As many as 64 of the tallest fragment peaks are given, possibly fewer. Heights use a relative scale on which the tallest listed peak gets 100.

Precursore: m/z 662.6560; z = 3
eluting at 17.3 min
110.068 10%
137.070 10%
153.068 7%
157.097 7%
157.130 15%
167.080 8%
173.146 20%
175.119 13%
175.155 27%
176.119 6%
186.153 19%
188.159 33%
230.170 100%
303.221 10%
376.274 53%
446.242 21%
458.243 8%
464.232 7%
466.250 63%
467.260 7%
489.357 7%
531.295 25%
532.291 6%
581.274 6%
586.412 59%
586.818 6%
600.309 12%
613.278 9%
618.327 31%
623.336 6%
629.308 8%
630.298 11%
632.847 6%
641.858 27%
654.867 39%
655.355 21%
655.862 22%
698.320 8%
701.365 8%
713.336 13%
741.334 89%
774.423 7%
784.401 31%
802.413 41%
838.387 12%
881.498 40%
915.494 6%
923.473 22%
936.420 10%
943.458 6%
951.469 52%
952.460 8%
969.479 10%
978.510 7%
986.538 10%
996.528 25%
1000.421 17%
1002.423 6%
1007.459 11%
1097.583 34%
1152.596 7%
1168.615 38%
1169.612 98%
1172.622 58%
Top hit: (tmt)-SVDSPSLAGGSM(ox)ADPGHR (confidence 0.90)
PTMs: a TMT 6/10/11-plex tag on the N-terminus and oxidation on M12
Monoisotopic mass: 1984.9475 Da
Mass error: -0.7 ppm
Backbone bonds with an ion: 8 of 17
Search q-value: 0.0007
Protein: Small ribosomal subunit protein uS3c (rps3, A0A0S2ICY2)
Position in protein: 659-676
Identified fragments: 175.12 is y1 +R, 466.25 is y4 +PGH, 581.27 is y5 +D, 1000.42 is y10, 531.30 is b3 +(tmt)-SVD, 618.33 is b4 +S, 802.41 is b6 +PS, 915.49 is b7 +L, 986.54 is b8 +A, 936.42 is y10-CH4SO, 1007.46 is y11-CH4SO, 784.40 is b6-H2O, 230.17 is cleaved tag

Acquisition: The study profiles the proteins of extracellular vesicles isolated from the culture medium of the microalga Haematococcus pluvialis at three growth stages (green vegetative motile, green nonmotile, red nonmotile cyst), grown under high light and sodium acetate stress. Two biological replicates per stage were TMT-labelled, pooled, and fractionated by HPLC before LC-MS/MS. Experimental condition: organism: Haematococcus pluvialis; material: extracellular vesicles from culture medium; treatment: high light (350 µmol/m2/s) and sodium acetate (45 mM) stress; extract: exosome protein extraction kit, tryptic peptides; method: TMT labelling, HPLC fractionation, LC-MS/MS. Proteolysis was carried out with trypsin.